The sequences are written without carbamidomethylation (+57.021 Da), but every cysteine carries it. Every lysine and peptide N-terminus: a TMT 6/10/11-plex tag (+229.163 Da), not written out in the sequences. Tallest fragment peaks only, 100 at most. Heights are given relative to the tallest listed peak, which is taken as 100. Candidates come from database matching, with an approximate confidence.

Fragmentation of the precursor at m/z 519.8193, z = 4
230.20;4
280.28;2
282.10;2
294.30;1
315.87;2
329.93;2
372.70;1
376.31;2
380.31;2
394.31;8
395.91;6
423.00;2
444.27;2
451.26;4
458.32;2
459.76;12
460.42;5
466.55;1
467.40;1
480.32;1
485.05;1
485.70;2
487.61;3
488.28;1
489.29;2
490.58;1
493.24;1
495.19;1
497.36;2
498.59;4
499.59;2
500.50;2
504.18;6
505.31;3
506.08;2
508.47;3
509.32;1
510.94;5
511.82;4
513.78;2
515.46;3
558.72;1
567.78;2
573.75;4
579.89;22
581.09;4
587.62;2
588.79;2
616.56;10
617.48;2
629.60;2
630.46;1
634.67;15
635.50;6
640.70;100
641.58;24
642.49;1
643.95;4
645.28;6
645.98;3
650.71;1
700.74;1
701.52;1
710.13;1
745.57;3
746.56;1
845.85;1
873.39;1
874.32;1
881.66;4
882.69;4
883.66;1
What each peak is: y1 +K = 376.31, y4(2+) +QGK = 459.76, y7(2+) +AQN(+0.98) = 616.56, y10(2+) +AEG = 745.57, b5(2+) = 458.32, b7(2+) +QN(+0.98) = 579.89, b8(2+) +Q = 643.95, b2-18 = 640.70, b8-18(2+) = 634.67, b2-18 13C = 641.58
Candidate: KAEGAQN(+0.98)QGKK 90%; else KAEGAQ(+0.98)NQGKK 5%
Formula: C79[13C]16H162N20[15N]4O26; Intensity explained: 56%; Bonds covered: 6 of 10; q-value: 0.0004; Protein: Ribosome-binding protein 1 (RRBP1, Q9P2E9); Observed mass: 2075.248 Da; Order not shown by the fragments: A2-G4, Q6-N7, G9-K10

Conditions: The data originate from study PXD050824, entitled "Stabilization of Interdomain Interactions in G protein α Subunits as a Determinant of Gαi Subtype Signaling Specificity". This one is from Homo sapiens. The sample was digested using trypsin. Mass spectrometer: Orbitrap Fusion. Fragmentation method: CID. Fragment tolerance: 0.5 m/z.